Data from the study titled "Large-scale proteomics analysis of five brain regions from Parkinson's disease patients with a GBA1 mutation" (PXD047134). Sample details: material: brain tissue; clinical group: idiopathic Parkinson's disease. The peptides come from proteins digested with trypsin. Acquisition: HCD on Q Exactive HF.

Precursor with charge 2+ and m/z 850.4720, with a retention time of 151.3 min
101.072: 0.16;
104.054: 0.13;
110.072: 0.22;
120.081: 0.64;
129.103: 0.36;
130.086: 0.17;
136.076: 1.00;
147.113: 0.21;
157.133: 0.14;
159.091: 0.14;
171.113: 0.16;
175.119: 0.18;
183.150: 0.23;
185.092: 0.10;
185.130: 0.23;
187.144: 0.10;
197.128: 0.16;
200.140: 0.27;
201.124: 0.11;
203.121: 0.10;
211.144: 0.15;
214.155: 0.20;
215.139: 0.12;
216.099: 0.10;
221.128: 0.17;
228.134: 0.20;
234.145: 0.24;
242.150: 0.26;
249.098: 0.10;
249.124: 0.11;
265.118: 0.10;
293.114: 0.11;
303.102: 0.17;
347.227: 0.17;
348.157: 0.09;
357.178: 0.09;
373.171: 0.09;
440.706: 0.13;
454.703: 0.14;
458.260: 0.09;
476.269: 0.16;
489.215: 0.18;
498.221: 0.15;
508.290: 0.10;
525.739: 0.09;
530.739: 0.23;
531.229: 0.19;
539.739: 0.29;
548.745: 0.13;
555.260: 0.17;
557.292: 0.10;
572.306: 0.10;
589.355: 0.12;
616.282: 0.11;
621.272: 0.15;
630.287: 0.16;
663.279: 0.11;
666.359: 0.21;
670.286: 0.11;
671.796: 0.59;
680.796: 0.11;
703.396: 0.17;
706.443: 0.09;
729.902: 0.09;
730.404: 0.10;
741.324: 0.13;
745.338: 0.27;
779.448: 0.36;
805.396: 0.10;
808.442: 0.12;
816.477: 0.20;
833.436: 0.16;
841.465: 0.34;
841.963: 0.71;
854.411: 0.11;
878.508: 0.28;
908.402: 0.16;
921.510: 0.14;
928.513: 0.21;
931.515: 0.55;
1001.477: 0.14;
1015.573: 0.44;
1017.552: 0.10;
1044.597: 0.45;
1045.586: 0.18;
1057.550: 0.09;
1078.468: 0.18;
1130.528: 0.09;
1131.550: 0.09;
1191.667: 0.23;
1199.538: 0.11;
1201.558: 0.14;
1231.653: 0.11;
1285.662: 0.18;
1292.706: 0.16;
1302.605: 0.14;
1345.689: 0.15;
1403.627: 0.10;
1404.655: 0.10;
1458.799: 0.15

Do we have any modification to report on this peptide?
No, none.

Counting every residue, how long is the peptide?
14 residues.

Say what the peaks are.
175.119 -> y1 +R, 666.359 -> y5, 779.448 -> y6 +I, 878.508 -> y7 +V, 1015.573 -> y8 +H, 508.290 -> y8²⁺, 1231.653 -> y10 +CL, 1345.689 -> y11 +N, 1458.799 -> y12 +L, 729.902 -> y12²⁺, 242.150 -> b2 +QL, 921.510 -> b8, 555.260 -> b5-NH3, 805.396 -> b7-NH3, 1017.552 -> b9-NH3, 101.072 -> a1, 214.155 -> a2, 841.465 -> precursor-H2O²⁺, 841.963 -> precursor-NH3²⁺, 110.072 -> imm(H), 136.076 -> imm(Y), 730.404 -> y12²⁺ isotope

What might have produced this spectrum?
QLLNCLHVITLYNR
P(correct): 0.99

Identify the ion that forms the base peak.
The ion imm(Y) accounts for m/z 136.076: the immonium ion of tyrosine.

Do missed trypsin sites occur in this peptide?
Missed cleavages: none.

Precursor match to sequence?
Error in ppm: +3.2 (calculated m/z 850.4692).